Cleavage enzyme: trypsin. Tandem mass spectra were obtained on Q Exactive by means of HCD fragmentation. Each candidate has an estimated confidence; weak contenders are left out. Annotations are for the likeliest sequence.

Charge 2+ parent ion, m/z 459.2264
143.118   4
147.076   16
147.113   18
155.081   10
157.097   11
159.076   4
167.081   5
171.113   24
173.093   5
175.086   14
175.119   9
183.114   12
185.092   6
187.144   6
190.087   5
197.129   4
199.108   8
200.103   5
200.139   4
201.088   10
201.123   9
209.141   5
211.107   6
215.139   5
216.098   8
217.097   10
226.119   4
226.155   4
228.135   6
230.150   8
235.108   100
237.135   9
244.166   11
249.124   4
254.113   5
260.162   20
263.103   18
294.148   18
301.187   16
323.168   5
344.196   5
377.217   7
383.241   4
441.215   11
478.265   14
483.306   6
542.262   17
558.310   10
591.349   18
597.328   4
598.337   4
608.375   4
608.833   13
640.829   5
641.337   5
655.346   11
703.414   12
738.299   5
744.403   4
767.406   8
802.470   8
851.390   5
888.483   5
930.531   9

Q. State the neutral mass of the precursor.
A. Neutral mass: 916.438 Da; formula: (m/z − 1.00728) × 2.

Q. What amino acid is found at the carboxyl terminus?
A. Lysine (K).

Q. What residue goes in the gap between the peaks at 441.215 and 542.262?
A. A residue mass of 101.048, that of threonine (T), matches the observed gap of 101.047.

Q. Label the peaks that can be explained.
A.
y1 +K 147.113
y2 +M[Oxidation] 294.148
y3 +F 441.215
y4 +T 542.262
y5 +L 655.346
b2 +DF 263.103
y2-CH4SO 230.150
y3-CH4SO 377.217
y4-CH4SO 478.265
y5-CH4SO 591.349
a2 235.108

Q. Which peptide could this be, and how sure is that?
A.
- DFLTFM[Oxidation]K | firm, 99%

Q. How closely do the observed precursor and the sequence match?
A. Calculated m/z: 459.2255; error: +2.0 ppm.